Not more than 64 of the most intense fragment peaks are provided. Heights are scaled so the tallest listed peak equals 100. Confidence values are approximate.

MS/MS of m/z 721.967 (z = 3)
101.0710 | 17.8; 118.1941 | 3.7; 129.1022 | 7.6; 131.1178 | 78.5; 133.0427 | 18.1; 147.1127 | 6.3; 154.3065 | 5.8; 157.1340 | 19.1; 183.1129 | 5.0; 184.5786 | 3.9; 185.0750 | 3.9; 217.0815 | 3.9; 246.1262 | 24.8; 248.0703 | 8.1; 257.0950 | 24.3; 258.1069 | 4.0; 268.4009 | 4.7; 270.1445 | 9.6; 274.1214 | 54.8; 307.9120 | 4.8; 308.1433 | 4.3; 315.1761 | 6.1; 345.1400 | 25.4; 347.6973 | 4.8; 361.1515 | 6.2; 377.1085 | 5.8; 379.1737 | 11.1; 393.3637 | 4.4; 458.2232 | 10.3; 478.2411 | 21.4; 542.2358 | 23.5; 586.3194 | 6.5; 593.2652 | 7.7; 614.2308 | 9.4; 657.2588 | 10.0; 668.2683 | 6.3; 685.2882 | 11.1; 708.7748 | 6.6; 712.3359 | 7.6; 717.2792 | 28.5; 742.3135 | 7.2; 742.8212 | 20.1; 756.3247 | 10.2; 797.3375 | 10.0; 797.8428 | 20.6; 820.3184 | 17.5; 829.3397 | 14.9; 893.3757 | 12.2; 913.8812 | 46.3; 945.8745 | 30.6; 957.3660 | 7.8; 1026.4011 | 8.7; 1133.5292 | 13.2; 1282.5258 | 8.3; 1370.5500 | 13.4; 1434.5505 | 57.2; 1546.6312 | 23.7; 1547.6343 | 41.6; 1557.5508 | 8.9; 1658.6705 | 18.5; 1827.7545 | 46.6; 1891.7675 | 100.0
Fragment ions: 379.1737 is y3 +GM[Oxidation]R, 542.2358 is y4 +Y, 657.2588 is y5 +D, 820.3184 is y6 +Y, 957.3660 is y7 +H, 717.2792 is y11^2+, 1546.6312 is y12 +L, 945.8745 is y15^2+ +SEQ, 274.1214 is b2 +LC[Carbamidomethyl], 361.1515 is b3 +S, 893.3757 is b14^2+, 315.1761 is y3-CH4SO, 478.2411 is y4-CH4SO, 593.2652 is y5-CH4SO, 756.3247 is y6-CH4SO, 614.2308 is y9-H2O^2+, 1282.5258 is y10-CH4SO, 708.7748 is y11-NH3^2+, 829.3397 is y13-NH3^2+, 913.8812 is y15-CH4SO^2+, 246.1262 is a2, 345.1400 is internal SEQ, 377.1085 is internal C[Carbamidomethyl]SE, 458.2232 is internal SEQL, 101.0710 is imm. Q, 133.0427 is imm. C(cam), 1547.6343 is y12 isotope
Top hit: LC[Carbamidomethyl]SEQLSTQC[Carbamidomethyl]HYDYGM[Oxidation]R
Estimated confidence: almost certain, 99%
Modifications: carbamidomethylation on C2, carbamidomethylation on C10 and oxidation on M16
Molecular formula: C88H134N26O32S3
Calculated mass: 2162.8820 Da
Matched intensity: 47%
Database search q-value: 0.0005
Protein's organism: Drosophila melanogaster
Neutral mass: 2162.879 Da
Residues whose order the peaks leave open: L1-C2, E4-Q5, S7-C10, G15-R17

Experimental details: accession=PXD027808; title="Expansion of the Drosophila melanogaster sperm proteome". Species sampled: Drosophila melanogaster. Sample details: strain: w1118; material: sperm from seminal vesicles; time: 7 days old; medium: cornmeal medium. Protein digestion was performed with trypsin. The instrument used was Q Exactive.